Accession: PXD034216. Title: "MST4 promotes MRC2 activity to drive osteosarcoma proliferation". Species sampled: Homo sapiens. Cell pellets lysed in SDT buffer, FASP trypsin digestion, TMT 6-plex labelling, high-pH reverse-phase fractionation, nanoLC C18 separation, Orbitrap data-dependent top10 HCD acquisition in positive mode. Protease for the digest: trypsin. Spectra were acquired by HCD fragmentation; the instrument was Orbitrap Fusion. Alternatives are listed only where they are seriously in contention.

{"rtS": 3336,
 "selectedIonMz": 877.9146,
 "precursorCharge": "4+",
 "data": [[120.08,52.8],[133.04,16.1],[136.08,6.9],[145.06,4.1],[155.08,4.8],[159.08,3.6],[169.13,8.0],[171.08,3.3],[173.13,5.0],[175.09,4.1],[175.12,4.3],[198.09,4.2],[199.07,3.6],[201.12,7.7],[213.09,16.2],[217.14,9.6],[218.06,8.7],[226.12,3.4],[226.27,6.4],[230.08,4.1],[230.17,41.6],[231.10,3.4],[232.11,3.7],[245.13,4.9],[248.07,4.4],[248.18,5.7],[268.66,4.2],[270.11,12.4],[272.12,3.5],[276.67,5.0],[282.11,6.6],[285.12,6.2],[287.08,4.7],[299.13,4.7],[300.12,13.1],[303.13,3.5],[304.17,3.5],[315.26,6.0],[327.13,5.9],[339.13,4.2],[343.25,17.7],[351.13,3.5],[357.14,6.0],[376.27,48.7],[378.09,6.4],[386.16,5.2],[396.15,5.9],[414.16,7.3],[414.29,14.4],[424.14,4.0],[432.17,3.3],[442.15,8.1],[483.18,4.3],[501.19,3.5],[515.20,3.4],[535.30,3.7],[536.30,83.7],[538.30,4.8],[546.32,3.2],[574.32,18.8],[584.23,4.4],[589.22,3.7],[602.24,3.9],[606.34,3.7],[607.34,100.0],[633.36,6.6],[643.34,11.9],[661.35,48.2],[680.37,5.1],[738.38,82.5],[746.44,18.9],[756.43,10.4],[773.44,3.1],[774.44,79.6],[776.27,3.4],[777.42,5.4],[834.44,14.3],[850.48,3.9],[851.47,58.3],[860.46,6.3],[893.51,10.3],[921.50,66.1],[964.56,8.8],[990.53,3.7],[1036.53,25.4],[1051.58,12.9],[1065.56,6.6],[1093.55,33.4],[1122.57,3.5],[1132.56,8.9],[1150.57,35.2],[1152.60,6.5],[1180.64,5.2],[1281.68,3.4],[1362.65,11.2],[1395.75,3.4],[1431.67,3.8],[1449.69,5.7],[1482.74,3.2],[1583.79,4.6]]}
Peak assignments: 607.34 -> y(3); 536.30 -> y(2); 738.38 -> y(4); 774.44 -> b(5); 921.50 -> b(6); 851.47 -> y(5); 120.08 -> F immonium; 376.27 -> y(1); 661.35 -> b(4); 230.17 -> cleaved tag; 1150.57 -> b(9); 1093.55 -> b(8); 1036.53 -> b(7); 746.44 -> a(5); 574.32 -> b(3); 343.25 -> b(1); 213.09 -> PD internal; 133.04 -> C(cam) immonium; 414.29 -> b(2); 834.44 -> y(5)-NH3; 300.12 -> PDS internal; 1051.58 -> y(7); 270.11 -> GPD internal; 643.34 -> b(4)-H2O; 1362.65 -> b(11); 756.43 -> b(5)-H2O; 893.51 -> a(6); 217.14 -> LM-CO internal; 1132.56 -> b(9)-H2O; 964.56 -> y(6); 218.06 -> C(cam)G internal; 201.12 -> SL internal; 633.36 -> a(4); 282.11 -> PDS-H2O internal; 1065.56 -> a(8); 378.09 -> C(cam)GC(cam) internal; 357.14 -> GPDS internal; 315.26 -> a(1); 327.13 -> N(deam)GGP internal; 1449.69 -> b(12); 173.13 -> SL-CO internal; 245.13 -> LM internal; 155.08 -> GP internal; 1583.79 -> y(13); 248.07 -> C(cam)S internal; 268.66 -> y(2)^2; 145.06 -> SG internal; 230.08 -> N(deam)GG internal; 1431.67 -> b(12)-H2O; 159.08 -> GT internal; 303.13 -> TSGG internal; 1122.57 -> a(9); 304.17 -> y(3)^2; 231.10 -> TE internal; 1482.74 -> y(12); 546.32 -> a(3)
Candidate peptides: {"(tmt)-IAC(cam)SLFN(deam)GGPDSC(cam)GC(cam)VTSGGTESILMAC(cam)K(tmt)": 0.99}
Theoretical neutral mass: 3507.6218 Da
Mass error: +2.1 ppm
Cleavages seen: 20 of 28
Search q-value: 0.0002
Protein: Sphingosine-1-phosphate lyase 1 (SGPL1, O95470)
Protein positions: 191-219